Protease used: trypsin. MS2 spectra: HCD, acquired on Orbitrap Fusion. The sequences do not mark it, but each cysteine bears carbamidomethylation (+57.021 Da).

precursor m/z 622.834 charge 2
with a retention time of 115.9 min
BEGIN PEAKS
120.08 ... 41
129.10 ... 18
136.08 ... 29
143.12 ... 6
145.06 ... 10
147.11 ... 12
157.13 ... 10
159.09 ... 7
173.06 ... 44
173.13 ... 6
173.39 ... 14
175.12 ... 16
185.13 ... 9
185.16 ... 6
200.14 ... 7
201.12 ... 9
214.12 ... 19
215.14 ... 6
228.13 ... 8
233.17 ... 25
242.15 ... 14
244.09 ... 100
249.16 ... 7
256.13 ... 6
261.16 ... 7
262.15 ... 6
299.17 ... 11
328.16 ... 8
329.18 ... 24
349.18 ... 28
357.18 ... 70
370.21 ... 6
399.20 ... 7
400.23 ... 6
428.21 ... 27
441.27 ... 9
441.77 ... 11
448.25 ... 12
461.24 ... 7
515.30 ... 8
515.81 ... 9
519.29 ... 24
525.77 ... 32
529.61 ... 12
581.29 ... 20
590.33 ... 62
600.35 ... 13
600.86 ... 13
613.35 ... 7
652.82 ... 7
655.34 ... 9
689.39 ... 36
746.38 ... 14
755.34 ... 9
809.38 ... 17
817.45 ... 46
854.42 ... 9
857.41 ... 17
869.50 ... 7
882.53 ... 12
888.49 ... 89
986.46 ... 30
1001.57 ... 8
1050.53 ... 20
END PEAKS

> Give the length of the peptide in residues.
It contains 12 residues.

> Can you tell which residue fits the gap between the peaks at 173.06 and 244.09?
The residue mass of alanine (A) is 71.04, which matches the gap of 71.03.

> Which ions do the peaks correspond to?
175.12: y1+
262.15: y2+
349.18: y3+
448.25: y4+
519.29: y5+
590.33: y6+
689.39: y7+
817.45: y8+
888.49: y9+
1001.57: y10+
173.06: b1+
244.09: b2+
357.18: b3+
428.21: b4+
655.34: b6+
400.23: y8-H2O++
145.06: a1+
329.18: a3+
157.13: internal AI-CO
185.13: internal AI
200.14: internal QV-CO
228.13: internal QV
242.15: internal VAA
299.17: internal AQV
370.21: internal AQVA

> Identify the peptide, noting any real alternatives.
(+43.01)-EAIAQVAAVSSR
Est. probability: 0.90

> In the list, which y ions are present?
y1, y2, y3, y4, y5, y6, y7, y8, y9 and y10.